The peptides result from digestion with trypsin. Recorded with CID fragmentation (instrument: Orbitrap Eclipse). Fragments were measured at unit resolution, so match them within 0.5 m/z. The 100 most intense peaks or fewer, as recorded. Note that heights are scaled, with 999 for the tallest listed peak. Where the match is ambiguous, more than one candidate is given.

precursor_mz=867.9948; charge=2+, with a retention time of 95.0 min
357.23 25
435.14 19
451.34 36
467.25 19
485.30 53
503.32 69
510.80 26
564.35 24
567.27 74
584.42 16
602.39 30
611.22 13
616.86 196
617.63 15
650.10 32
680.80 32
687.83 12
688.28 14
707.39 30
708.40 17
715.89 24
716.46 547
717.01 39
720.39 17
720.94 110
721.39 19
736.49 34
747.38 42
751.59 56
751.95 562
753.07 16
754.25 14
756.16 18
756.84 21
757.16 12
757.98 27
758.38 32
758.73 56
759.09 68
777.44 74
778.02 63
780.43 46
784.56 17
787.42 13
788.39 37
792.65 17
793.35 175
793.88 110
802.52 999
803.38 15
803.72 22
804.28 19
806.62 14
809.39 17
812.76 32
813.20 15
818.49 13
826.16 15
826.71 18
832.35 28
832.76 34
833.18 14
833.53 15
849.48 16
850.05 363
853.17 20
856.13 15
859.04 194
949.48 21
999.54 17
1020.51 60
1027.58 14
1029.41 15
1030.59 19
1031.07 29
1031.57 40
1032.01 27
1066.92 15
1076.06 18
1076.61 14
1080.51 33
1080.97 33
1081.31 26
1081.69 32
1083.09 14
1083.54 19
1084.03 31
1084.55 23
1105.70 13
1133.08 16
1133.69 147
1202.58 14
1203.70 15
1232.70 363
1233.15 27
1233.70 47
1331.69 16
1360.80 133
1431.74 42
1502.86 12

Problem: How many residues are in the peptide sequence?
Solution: A total of 14 residues.

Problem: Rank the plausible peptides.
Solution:
- [TMTpro]-VSITDEALVQAATL (prob. 99%)

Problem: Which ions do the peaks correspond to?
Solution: 503.32 y5, 602.39 y6, 949.48 b6, 1020.51 b7, 1133.69 b8, 1232.70 b9, 1360.80 b10, 1431.74 b11, 357.23 y4-H2O, 485.30 y5-H2O, 802.52 b5-H2O, 859.04 precursor-H2O++, 803.38 b5-H2O M+1

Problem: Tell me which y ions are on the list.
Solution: y5 and y6.

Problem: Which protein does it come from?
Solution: ATP-dependent Clp protease ATP-binding subunit (J4032_02715, A0ABY3WDC2), residues 369 to 382 (not unique: other genes encoding it, 1).

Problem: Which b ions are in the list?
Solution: b6, b7, b8, b9, b10 and b11.